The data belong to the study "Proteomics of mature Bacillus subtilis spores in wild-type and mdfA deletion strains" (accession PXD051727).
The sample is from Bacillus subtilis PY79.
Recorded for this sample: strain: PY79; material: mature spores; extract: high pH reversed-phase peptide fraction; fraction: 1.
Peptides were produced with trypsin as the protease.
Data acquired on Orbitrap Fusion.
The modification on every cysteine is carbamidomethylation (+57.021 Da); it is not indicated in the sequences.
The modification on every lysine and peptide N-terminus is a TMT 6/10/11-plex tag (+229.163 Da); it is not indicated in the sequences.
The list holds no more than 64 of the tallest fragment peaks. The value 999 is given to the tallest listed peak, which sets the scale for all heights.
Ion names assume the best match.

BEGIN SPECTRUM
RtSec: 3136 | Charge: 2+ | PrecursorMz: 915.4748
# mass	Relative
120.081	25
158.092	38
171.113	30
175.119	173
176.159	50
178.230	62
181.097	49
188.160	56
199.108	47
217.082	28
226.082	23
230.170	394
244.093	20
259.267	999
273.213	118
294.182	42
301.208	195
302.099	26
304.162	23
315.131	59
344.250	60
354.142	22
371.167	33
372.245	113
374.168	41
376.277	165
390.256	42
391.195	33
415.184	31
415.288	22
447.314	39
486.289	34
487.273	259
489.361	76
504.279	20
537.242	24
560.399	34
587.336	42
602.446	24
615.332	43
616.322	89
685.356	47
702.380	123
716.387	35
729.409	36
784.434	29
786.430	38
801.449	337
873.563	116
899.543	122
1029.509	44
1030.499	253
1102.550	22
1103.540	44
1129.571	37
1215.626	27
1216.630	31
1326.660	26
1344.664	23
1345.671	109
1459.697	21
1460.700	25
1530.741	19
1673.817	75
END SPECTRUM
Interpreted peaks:
* 175.119 = y1 +R
* 304.162 = y2 +E
* 391.195 = y3 +S
* 504.279 = y4 +I
* 702.380 = y6 +PT
* 801.449 = y7 +V
* 1102.550 = y10 +GED
* 1215.626 = y11 +L
* 1344.664 = y12 +E
* 301.208 = b1 +A
* 372.245 = b2 +A
* 486.289 = b3 +N
* 615.332 = b4 +E
* 1029.509 = b8
* 158.092 = y1-NH3
* 374.168 = y3-NH3
* 685.356 = y6-NH3
* 273.213 = a1
* 344.250 = a2
* 587.336 = a4
* 302.099 = internal GED
* 315.131 = internal ANE
* 415.184 = internal LGED
* 230.170 = tag ion
* 1216.630 = y11 M+1
Rank 1: AANELGEDVPTISER (confidence 0.99)
Formula: C74[13C]4H129N20[15N]O29
Calculated monoisotopic mass: 1828.9370 Da
Intensity explained: 39%
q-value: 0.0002
Source protein: Cysteine--tRNA ligase (cysS, Q06752)
Residues: 78-92
Observed mass: 1828.935 Da